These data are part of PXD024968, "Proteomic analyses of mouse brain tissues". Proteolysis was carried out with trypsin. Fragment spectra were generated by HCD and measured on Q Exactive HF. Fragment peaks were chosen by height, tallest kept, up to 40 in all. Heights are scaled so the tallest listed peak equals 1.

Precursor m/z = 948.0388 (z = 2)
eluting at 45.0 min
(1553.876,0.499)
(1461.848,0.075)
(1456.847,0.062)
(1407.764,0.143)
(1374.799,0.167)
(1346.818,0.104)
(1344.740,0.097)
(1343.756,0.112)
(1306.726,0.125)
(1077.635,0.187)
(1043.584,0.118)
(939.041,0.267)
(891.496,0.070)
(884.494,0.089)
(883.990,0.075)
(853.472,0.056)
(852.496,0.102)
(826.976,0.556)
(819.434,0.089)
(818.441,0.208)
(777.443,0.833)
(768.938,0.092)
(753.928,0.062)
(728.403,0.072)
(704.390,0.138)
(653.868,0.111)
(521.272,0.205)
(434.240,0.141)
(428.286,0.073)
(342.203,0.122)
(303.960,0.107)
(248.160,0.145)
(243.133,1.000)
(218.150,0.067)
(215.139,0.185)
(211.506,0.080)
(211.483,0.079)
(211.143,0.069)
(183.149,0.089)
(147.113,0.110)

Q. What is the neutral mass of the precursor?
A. 1894.063 Da, calculated as (m/z − 1.00728) × 2.

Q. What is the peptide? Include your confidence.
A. IEVPISGRPKPSISWTK
ID confidence: firm, 99%

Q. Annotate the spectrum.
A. b2 at 243.13 | y14++ at 777.44 | y15++ at 826.98 | y14 at 1553.88 | precursor-H2O++ at 939.04 | y7 at 818.44 | y4 at 521.27 | b10 at 1077.64 | a2 at 215.14 | b13 at 1374.80 | y2 at 248.16 | y3 at 434.24 | b3 at 342.20 | y9 at 1043.58 | y12 at 1343.76 | y1 at 147.11 | a13 at 1346.82 | b8 at 852.50 | y14-NH3++ at 768.94 | int. PI-CO at 183.15 | b14 at 1461.85 | y16++ at 891.50 | int. PI at 211.14 | y13 at 1456.85

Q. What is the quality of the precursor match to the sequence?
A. The deviation from the calculated m/z of 948.0411 is -2.4 ppm.

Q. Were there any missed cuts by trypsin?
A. Missed sites: 0.